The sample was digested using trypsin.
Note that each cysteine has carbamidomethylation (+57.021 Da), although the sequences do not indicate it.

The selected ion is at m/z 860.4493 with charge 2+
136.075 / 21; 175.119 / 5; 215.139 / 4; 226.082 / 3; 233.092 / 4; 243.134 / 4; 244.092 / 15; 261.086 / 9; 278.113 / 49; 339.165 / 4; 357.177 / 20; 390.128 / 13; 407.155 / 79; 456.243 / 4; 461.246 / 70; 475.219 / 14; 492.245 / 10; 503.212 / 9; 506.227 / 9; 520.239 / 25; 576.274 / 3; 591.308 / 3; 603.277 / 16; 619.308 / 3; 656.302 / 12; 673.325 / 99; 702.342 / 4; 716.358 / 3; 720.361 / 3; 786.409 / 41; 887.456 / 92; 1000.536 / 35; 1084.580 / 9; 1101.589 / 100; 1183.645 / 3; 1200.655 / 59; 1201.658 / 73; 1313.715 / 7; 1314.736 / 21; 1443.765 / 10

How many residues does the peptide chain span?
It has 15 residues.

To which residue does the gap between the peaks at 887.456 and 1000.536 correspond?
Peak-to-peak difference 113.080; matches leucine or isoleucine (L/I), residue mass 113.084.

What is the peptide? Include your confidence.
YNEIVTLTLPDGTQR 99%

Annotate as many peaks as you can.
136.08: Imm-Y | 175.12: y1 | 215.14: internal TL | 226.08: internal NE-H2O | 243.13: internal EI | 244.09: internal NE | 261.09: b2-NH3 | 278.11: b2 | 339.17: internal NEI-H2O | 357.18: internal NEI | 390.13: b3-NH3 | 407.16: b3 | 456.24: internal NEIV | 461.25: y4 | 492.25: a4 | 503.21: b4-NH3 | 520.24: b4 | 576.27: y5 | 619.31: b5 | 656.30: y6-NH3 | 673.33: y6 | 702.34: b6-H2O | 720.36: b6 | 786.41: y7 | 887.46: y8 | 1000.54: y9 | 1101.59: y10 | 1200.66: y11 | 1201.66: y11 M+1